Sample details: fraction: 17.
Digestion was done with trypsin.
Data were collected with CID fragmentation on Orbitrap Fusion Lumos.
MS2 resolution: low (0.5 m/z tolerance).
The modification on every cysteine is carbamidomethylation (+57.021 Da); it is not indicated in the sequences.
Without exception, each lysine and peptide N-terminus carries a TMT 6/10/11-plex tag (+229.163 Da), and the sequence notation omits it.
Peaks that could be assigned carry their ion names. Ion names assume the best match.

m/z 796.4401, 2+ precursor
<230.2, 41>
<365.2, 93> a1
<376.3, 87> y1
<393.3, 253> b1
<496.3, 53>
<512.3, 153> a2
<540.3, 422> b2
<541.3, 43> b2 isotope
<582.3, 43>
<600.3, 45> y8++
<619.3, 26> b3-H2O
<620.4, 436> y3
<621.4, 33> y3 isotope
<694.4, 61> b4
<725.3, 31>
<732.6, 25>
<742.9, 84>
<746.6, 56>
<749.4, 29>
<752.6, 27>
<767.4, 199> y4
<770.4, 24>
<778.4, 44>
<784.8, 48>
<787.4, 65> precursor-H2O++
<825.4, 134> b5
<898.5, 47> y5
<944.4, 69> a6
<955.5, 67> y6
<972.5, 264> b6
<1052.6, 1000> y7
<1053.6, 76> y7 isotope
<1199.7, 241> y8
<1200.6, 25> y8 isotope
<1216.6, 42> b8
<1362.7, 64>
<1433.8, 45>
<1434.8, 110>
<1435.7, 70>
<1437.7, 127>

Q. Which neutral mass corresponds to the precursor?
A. Applying (m/z − 1.00728) × 2 yields 1590.866 Da.

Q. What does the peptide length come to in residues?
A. Number of residues: 9.

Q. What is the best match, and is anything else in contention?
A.
1. YFPGMFPFK (99%)

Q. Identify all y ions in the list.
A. y1, y3, y4, y5, y6, y7 and y8.

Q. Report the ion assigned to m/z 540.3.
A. mz=540.3; ion=b2; description=the first 2 residues (YF), charge 1+

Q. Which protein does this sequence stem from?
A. Scavenger receptor class B member 1 (SCARB1, Q8WTV0), residues 194 to 202.

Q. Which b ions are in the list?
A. b1, b2, b4, b5, b6 and b8.